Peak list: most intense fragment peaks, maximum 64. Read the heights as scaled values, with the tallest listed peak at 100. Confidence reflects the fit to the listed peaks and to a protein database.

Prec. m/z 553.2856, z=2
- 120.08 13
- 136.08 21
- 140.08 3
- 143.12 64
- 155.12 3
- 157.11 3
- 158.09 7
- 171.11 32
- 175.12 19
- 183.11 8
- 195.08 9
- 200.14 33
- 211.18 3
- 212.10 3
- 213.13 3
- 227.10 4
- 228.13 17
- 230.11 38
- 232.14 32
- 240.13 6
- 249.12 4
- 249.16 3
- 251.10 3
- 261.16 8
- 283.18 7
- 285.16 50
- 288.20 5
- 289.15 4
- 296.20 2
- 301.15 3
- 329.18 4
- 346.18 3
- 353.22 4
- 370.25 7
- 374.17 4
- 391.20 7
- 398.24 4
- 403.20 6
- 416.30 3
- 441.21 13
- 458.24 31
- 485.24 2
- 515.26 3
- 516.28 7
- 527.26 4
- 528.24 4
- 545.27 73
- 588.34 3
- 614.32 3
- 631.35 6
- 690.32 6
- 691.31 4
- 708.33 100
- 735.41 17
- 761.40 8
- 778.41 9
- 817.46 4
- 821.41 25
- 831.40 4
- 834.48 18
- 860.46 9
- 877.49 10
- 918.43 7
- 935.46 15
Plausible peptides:
* GLNLYSPEGR - firm
Modifications: none | Calculated monoisotopic mass: 1104.5564 Da | Precursor mass error: +0.2 ppm | Backbone bonds with an ion: 7 of 9 | Organism: Salpingoeca rosetta | Measured neutral mass: 1104.557 Da
Assignments: 136.08 imm. Y | 143.12 a2+ | 157.11 y1-H2O+ | 158.09 y1-NH3+ | 171.11 b2+ | 175.12 y1+ | 200.14 internal-LN-CO | 227.10 internal-PE | 228.13 internal-LN | 232.14 y2+ | 251.10 internal-YS | 285.16 b3+ | 370.25 a4+ | 391.20 internal-NLY | 398.24 b4+ | 441.21 y4-NH3+ | 458.24 y4+ | 527.26 y5-H2O+ | 528.24 y5-NH3+ | 545.27 y5+ | 690.32 y6-H2O+ | 691.31 y6-NH3+ | 708.33 y6+ | 821.41 y7+ | 918.43 y8-NH3+ | 935.46 y8+

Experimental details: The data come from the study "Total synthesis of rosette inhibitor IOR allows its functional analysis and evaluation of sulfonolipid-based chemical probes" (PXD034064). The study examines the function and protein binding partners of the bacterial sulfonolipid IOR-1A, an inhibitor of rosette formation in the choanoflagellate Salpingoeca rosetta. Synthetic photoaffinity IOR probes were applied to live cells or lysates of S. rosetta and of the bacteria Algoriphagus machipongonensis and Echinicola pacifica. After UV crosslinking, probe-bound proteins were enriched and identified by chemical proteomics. Cleavage enzyme: trypsin.